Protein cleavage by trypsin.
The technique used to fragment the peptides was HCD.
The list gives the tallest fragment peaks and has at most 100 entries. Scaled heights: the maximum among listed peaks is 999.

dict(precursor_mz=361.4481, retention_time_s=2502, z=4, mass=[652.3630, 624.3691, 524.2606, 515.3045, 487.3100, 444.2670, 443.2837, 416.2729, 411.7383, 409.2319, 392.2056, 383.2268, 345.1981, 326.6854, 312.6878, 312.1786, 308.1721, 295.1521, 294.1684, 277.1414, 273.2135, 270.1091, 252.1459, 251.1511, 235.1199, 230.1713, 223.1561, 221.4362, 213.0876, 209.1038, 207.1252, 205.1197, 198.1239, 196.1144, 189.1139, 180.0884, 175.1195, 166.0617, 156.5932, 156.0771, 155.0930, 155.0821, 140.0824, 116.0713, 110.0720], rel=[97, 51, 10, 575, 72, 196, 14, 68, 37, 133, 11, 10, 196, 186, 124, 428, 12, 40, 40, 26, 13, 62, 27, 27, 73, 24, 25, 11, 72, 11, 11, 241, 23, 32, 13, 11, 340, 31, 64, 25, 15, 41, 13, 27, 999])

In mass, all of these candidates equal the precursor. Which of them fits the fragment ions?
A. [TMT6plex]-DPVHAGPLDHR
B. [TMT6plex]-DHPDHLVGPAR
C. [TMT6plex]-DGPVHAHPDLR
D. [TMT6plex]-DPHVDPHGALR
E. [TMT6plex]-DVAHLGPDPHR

Candidate E. Matching the b and y ions to the spectrum gives 4 for A, 2 for B, 2 for C, 2 for D and 13 for E.

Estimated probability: 99%
Assignments:
175.1195: y1
312.1786: y2
156.5932: y2^2
409.2319: y3
205.1197: y3^2
524.2606: y4
345.1981: b1
444.2670: b2
515.3045: b3
652.3630: b4
326.6854: b4^2
383.2268: b5^2
411.7383: b6^2
294.1684: y2-H2O
295.1521: y2-NH3
392.2056: y3-NH3
416.2729: a2
487.3100: a3
624.3691: a4
155.0821: GP internal
207.1252: PH-CO internal
209.1038: AH internal
213.0876: PD internal
223.1561: HL-CO internal
235.1199: PH internal
251.1511: HL internal
270.1091: GPD internal
308.1721: VAH internal
110.0720: H immonium
230.1713: whole tag